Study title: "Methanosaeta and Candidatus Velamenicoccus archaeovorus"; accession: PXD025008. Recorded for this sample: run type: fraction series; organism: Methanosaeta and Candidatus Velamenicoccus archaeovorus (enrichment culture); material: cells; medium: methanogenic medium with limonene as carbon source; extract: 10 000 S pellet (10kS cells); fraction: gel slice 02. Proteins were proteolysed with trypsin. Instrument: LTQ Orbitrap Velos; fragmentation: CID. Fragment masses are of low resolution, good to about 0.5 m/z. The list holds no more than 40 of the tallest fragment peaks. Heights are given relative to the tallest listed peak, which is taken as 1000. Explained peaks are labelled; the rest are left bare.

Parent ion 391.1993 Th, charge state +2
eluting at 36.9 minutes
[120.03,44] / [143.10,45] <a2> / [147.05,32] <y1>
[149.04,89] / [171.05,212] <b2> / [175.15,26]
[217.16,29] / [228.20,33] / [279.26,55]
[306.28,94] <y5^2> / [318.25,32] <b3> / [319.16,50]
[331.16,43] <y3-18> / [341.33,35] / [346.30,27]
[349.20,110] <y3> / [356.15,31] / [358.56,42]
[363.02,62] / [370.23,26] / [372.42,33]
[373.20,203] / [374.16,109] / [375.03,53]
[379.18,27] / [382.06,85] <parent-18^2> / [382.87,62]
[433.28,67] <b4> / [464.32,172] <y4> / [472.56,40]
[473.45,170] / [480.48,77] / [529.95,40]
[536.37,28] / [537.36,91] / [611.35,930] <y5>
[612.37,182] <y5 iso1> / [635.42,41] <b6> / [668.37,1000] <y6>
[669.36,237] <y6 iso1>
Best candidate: LGFDMAK
How sure: confident, 99%
Elemental formula: C35H56N8O10S | Monoisotopic mass: 780.3840 Da | Cleavages seen: 5 of 6 | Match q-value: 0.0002 | Order taken from the database: M5-A6